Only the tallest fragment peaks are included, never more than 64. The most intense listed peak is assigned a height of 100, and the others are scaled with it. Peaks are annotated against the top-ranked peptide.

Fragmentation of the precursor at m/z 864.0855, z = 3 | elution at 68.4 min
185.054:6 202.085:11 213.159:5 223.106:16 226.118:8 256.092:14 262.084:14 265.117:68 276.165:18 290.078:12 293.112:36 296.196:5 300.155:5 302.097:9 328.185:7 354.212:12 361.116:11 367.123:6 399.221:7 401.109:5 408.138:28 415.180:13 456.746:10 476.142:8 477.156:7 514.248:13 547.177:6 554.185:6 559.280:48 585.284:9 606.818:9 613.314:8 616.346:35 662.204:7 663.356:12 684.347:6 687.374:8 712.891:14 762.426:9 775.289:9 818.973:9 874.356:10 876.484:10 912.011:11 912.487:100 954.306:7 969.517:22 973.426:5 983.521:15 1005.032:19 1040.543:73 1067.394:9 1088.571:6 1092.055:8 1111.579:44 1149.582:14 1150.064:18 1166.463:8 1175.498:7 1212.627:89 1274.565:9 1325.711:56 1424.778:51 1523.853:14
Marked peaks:
internal LV	213.159
y4-NH3++	223.106
internal PQ	226.118
internal DC(pam)-CO	262.084
a2	265.117
y2	276.165
internal DC(pam)	290.078
b2	293.112
internal ADL	300.155
internal DAD	302.097
internal DLV	328.185
internal PQK	354.212
internal DC(pam)A	361.116
internal ADLV	399.221
b3	408.138
internal DADL	415.180
y8++	456.746
internal DC(pam)AD	476.142
y5	559.280
y12++	606.818
y13++	663.356
y6	687.374
y14++	712.891
y15++	762.426
y16++	818.973
y17++	876.484
y8	912.487
b8	954.306
y19++	969.517
y9	983.521
y20++	1005.032
y10	1040.543
b9	1067.394
y21++	1092.055
y11	1111.579
b10	1166.463
y12	1212.627
y13	1325.711
y14	1424.778
y15	1523.853
Leading candidate: YEDC(pam)ADADLVVITAGAPQKPGETR (confidence 0.90)
Formula: C110H176N30O40S; Calculated monoisotopic mass: 2589.2381 Da; Matched intensity: 80%; Protein's organism: Streptococcus mutans; Order not shown by the fragments: Y1-E2, D6-A7, P17-Q18, P20-E22, T23-R24

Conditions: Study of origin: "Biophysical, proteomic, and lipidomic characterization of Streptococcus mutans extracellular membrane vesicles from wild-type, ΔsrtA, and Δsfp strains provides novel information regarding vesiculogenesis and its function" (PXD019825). Sample source (organism): Streptococcus mutans serotype C. Recorded for this sample: material: cytoplasmic membrane; medium: Terleckyj defined medium; genotype: srtA deletion. For digestion, trypsin was used. Instrument for these spectra: Q Exactive HF.